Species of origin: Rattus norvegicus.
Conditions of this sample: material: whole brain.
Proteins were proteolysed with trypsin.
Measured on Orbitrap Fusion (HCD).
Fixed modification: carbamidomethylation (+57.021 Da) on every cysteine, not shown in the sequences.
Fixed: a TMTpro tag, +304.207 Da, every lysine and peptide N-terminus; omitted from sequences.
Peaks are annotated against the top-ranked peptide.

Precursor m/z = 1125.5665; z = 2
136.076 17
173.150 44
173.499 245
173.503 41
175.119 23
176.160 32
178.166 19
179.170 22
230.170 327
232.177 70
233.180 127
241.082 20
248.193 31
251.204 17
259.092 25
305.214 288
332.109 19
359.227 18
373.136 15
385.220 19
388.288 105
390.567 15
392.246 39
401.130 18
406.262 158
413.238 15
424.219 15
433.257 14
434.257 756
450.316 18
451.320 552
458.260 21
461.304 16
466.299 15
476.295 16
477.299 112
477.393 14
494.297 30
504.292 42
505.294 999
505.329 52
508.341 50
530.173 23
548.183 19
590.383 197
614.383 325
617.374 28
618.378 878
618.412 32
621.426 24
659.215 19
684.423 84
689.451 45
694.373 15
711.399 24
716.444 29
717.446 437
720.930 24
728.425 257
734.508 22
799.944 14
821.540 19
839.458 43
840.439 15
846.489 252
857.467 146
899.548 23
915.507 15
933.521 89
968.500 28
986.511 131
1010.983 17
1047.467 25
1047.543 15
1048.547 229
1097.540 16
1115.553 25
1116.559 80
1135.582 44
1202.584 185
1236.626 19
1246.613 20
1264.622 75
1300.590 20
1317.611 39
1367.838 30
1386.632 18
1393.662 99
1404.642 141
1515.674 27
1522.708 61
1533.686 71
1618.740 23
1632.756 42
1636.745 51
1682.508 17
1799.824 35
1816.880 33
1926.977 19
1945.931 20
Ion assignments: y1 451.320, y2 614.383, y3 728.425, y4 857.467, y5 986.511, y6 1115.553, y7 1202.584, y8 1317.611, y9 1404.642, y10 1533.686, y11 1632.756, y13 1816.880, b1 434.257, b2 505.294, b3 618.378, b4 717.446, b5 846.489, b6 933.521, b7 1048.547, b8 1135.582, b9 1264.622, b10 1393.662, b11 1522.708, b12 1636.745, b13 1799.824, y3-NH3 711.399, y4-H2O 839.458, y4-NH3 840.439, y5-H2O 968.500, y6-H2O 1097.540, y8-NH3 1300.590, y9-H2O 1386.632, y10-H2O 1515.674, b6-H2O 915.507, b9-H2O 1246.613, b12-H2O 1618.740, a1 406.262, a2 477.299, a3 590.383, a4 689.451, a9 1236.626, parent-H2O++ 1116.559, EE-H2O internal 241.082, EE internal 259.092, ESD internal 332.109, EEN internal 373.136, AIVE internal 413.238, Y immonium 136.076, whole tag 305.214
Possible sequences:
* EAIVESDSEEENYK	very strong
Modified residues: only the fixed ones
Matched intensity: 78%
Bonds covered: 13 of 13
Observed mass: 2249.118 Da
Stretches of unproven order: none